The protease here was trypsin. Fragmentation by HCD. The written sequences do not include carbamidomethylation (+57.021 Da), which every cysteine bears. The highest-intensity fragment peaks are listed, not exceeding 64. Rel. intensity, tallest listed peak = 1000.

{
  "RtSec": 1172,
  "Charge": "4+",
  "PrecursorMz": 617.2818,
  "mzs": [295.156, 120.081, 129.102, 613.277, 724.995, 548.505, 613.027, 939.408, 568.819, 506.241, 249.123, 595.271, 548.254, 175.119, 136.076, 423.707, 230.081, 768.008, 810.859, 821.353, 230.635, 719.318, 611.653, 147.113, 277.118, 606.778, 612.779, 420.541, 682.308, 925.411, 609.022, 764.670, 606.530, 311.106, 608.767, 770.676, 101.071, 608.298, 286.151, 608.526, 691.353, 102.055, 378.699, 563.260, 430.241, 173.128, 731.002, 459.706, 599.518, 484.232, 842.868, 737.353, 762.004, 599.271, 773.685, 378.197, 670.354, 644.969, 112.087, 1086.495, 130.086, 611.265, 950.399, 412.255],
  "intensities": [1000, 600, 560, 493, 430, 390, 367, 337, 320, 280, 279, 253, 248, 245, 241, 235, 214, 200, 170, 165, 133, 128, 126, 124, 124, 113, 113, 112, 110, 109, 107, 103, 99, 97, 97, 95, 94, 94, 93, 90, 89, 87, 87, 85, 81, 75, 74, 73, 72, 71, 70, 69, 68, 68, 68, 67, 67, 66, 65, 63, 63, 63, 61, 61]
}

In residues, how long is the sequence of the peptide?
The peptide has 18 residues.

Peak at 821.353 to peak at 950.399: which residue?
Between the peaks lies a gap of 129.046, matching glutamate (E), for which the residue mass is 129.043.

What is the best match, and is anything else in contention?
FEQERMEQERQEQEERER, 0.99

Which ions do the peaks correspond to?
mz,ion
175.119,y1
230.635,y3^2+
295.156,y4^2+
423.707,y6^2+
420.541,y9^3+
506.241,y11^3+
644.969,y14^3+
548.254,y16^4+
773.685,y17^3+
277.118,b2
821.353,b6
950.399,b7
682.308,b10^2+
810.859,b12^2+
939.408,b14^2+
764.670,b17^3+
286.151,y2-H2O
249.123,a2
612.779,precursor-H2O^4+
613.027,precursor-NH3^4+
101.071,immonium Q
102.055,immonium E
112.087,immonium R-NH3
120.081,immonium F
548.505,y16^4+ iso1
613.277,precursor-NH3^4+ iso1